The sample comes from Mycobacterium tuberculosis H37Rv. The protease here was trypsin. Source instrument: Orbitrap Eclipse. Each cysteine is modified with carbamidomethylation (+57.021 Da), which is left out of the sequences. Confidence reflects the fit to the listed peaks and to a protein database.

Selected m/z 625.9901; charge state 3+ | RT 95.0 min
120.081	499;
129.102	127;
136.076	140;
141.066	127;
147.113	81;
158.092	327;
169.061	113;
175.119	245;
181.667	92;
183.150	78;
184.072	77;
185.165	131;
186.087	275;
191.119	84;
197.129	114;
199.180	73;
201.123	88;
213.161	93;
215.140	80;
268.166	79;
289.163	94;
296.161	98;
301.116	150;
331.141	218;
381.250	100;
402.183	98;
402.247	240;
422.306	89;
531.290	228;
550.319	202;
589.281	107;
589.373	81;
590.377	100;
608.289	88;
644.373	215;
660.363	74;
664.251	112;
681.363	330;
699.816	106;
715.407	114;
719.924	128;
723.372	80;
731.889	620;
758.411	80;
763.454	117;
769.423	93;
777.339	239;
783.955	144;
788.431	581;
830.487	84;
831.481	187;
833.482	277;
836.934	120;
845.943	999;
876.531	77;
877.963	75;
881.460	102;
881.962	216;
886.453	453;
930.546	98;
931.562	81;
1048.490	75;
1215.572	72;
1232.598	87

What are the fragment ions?
175.12 -> y1 | 289.16 -> y3 | 402.25 -> y4 | 531.29 -> y5 | 644.37 -> y6 | 715.41 -> y7 | 550.32 -> y10^2 | 681.36 -> y12^2 | 731.89 -> y13^2 | 788.43 -> y14^2 | 845.94 -> y15^2 | 881.46 -> y16^2 | 186.09 -> b2 | 301.12 -> b3 | 777.34 -> b7 | 1232.60 -> b11 | 723.37 -> y13-NH3^2 | 836.93 -> y15-H2O^2 | 169.06 -> b2-NH3 | 1215.57 -> b11-NH3 | 608.29 -> b11-NH3^2 | 158.09 -> a2 | 197.13 -> LT-H2O internal | 215.14 -> LT internal | 120.08 -> immonium F

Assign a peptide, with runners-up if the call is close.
{"NADLTFDRDLAIELGGR": "99%"}

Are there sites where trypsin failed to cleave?
missed=1; after R8.

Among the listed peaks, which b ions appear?
b2, b3, b7 and b11.

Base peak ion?
For m/z 845.943, the assignment is y15^2: the last 15 residues (DLTFDRDLAIELGGR), charge 2+.

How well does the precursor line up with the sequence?
-0.1 ppm, based on a calculated m/z of 625.9902.